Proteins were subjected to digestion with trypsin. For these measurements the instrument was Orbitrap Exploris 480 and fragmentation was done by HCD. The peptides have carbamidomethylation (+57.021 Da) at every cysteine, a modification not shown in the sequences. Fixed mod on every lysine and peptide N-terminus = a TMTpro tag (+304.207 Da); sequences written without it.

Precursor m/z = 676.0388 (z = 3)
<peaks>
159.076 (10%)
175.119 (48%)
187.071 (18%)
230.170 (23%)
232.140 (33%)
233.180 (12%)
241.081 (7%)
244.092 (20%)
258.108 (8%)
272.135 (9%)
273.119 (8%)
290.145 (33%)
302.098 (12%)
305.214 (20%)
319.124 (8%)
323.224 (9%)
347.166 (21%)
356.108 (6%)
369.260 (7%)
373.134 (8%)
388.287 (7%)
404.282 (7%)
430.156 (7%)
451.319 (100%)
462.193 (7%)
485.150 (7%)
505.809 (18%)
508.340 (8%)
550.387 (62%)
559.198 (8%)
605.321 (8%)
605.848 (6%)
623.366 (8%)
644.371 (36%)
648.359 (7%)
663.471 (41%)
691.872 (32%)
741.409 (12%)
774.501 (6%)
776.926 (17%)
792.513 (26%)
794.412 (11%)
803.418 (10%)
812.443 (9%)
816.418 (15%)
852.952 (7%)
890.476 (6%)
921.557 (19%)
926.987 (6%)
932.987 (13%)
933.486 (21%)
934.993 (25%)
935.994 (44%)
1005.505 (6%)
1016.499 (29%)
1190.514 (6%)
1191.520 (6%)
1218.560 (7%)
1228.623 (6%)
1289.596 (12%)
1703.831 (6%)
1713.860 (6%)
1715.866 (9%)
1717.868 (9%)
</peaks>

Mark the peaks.
175.119 is y1 | 258.108 is internal-AEG | 272.135 is y2-H2O | 273.119 is y2-NH3 | 290.145 is y2 | 302.098 is internal-EGD | 305.214 is cleaved tag | 369.260 is b1++ | 373.134 is internal-DAEG | 505.809 is b4++ | 605.848 is b6++ | 644.371 is y6 | 691.872 is b8++ | 741.409 is b9++ | 776.926 is b10++ | 812.443 is b11++ | 816.418 is y8 | 1016.499 is y10 | 1218.560 is y12 | 1289.596 is y13

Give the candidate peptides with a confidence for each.
KASDAEGDVAALN(+0.98)R, confident, 99%

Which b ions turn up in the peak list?
b1, b4, b6, b8, b9, b10 and b11.

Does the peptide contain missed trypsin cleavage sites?
The number of missed sites is 1: after K1.

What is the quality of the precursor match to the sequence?
The deviation from the calculated m/z of 676.0402 is -2.1 ppm.

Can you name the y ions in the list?
y1, y2, y6, y8, y10, y12 and y13.